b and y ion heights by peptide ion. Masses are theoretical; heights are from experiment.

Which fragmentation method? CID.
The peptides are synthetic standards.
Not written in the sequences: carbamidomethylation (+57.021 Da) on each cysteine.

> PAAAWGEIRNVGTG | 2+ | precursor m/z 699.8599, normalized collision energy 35
234.108	1	y3
240.134	16	b3
311.171	23	b4
447.220	3	y5
476.754	4	b9²⁺
497.251	35	b5
533.775	39	b10²⁺
544.778	4	y10²⁺
554.272	10	b6
580.296	3	y11²⁺
583.309	83	b11²⁺
603.321	39	y6
611.820	28	b12²⁺
615.815	4	y12²⁺
651.333	3	y13²⁺
662.344	31	b13²⁺
683.315	18	b7
716.405	27	y7
796.399	16	b8
845.448	16	y8
902.469	100	y9
952.500	16	b9
1066.543	10	b10
1088.548	60	y10
1159.585	16	y11
1165.611	10	b11
1222.633	3	b12
1230.623	15	y12
1301.660	3	y13

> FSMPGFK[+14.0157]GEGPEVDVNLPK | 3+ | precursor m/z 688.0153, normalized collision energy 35
235.108	1	b2
244.166	1	y2
505.779	3	y9²⁺
534.290	2	y10²⁺
570.361	1	y5
698.378	1	y13²⁺
746.842	1	b14²⁺
784.456	1	y7
800.422	3	y15²⁺
848.949	100	y16²⁺
909.940	1	b17²⁺
914.469	11	y17²⁺
957.985	4	y18²⁺
995.466	1	b9

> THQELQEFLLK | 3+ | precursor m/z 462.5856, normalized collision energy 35
147.113	5	y1
239.114	3	b2
248.611	4	b4²⁺
260.197	15	y2
305.153	44	b5²⁺
325.200	3	y5²⁺
367.172	2	b3
369.182	91	b6²⁺
373.281	10	y3
389.229	39	y6²⁺
433.704	24	b7²⁺
445.771	12	y7²⁺
496.215	54	b4
507.238	8	b8²⁺
520.349	33	y4
563.780	32	b9²⁺
574.322	2	y9²⁺
609.299	38	b5
620.322	21	b10²⁺
649.392	100	y5
737.358	8	b6
777.451	68	y6
866.400	2	b7

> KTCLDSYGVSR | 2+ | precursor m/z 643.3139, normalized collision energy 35
230.150	4	b2
262.151	13	y2
361.219	2	y3
390.181	4	b3
418.241	21	y4
503.265	6	b4
528.743	4	y9²⁺
579.266	11	y10²⁺
581.304	19	y5
618.292	55	b5
668.336	100	y6
705.324	4	b6
783.363	64	y7
868.387	8	b7
896.447	49	y8
925.408	4	b8
1024.477	13	b9
1056.478	77	y9
1111.509	6	b10
1157.526	98	y10

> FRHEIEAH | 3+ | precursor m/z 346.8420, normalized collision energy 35
156.077	65	y1
221.121	41	b3²⁺
227.114	72	y2
235.124	6	y4²⁺
285.643	98	b4²⁺
299.645	4	y5²⁺
304.177	24	b2
342.185	23	b5²⁺
356.156	46	y3
368.175	16	y6²⁺
406.706	94	b6²⁺
441.236	79	b3
442.225	100	b7²⁺
446.225	14	y7²⁺
469.241	58	y4
570.278	32	b4
598.283	17	y5
683.362	7	b5

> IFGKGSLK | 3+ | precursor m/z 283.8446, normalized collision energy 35
261.160	6	b2
266.676	3	y5²⁺
295.187	28	y6²⁺
295.668	8	b6²⁺
368.721	100	y7²⁺
404.250	2	y4